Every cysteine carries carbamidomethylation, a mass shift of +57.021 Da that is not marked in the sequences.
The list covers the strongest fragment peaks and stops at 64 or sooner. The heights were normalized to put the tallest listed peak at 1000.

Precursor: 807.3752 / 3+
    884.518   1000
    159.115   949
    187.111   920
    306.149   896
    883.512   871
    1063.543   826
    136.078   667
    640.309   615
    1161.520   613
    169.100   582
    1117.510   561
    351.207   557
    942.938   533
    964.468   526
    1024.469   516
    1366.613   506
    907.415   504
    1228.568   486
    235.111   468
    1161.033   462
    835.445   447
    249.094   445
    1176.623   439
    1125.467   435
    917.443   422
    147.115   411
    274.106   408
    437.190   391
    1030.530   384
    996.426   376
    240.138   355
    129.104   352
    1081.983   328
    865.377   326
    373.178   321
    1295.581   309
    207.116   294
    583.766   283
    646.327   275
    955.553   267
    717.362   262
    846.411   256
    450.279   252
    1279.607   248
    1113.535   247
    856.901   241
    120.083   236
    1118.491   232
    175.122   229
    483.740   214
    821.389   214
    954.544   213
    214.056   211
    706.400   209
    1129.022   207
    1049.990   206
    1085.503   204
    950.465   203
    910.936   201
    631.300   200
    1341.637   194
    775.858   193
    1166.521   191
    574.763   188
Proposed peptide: VSADYATSM[Oxidation]HIDYDEANAVGFK, firm, 99%
Chemical formula: C105H154N26O38S; Theoretical neutral mass: 2419.0638 Da; Backbone bonds with an ion: 16 of 21; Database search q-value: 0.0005; Organism: Brochothrix thermosphacta; Order not shown by the fragments: S8-H10, A16-A18, G20-F21
Annotation: 147.115 y(1); 351.207 y(3); 450.279 y(4); 706.400 y(7); 835.445 y(8); 950.465 y(9); 1113.535 y(10); 1228.568 y(11); 1341.637 y(12); 856.901 y(15)^2; 907.415 y(16)^2; 942.938 y(17)^2; 1024.469 y(18)^2; 1081.983 y(19)^2; 1117.510 y(20)^2; 1161.033 y(21)^2; 187.111 b(2); 373.178 b(4); 129.104 y(1)-H2O; 910.936 y(17)-CH4SO^2; 1049.990 y(19)-CH4SO^2; 1085.503 y(20)-CH4SO^2; 1129.022 y(21)-CH4SO^2; 169.100 b(2)-H2O; 240.138 b(3)-H2O; 159.115 a(2); 274.106 int. SAD; 120.083 imm(F); 136.078 imm(Y)
Looks chimeric with: TM[Oxidation]AGLEMTEEMAER (2+), giving 175.122 y(1); 249.094 b(2); 996.426 y(8); 1125.467 y(9); 1295.581 y(11); 1366.613 y(12)

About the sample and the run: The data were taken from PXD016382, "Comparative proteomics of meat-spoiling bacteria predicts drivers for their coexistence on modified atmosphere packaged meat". Sample conditions: material: bacterial cells; medium: meat simulation medium; time: exponential growth phase. The protein sample was treated with trypsin for digestion. Spectra from Q Exactive HF-X, fragmentation method HCD.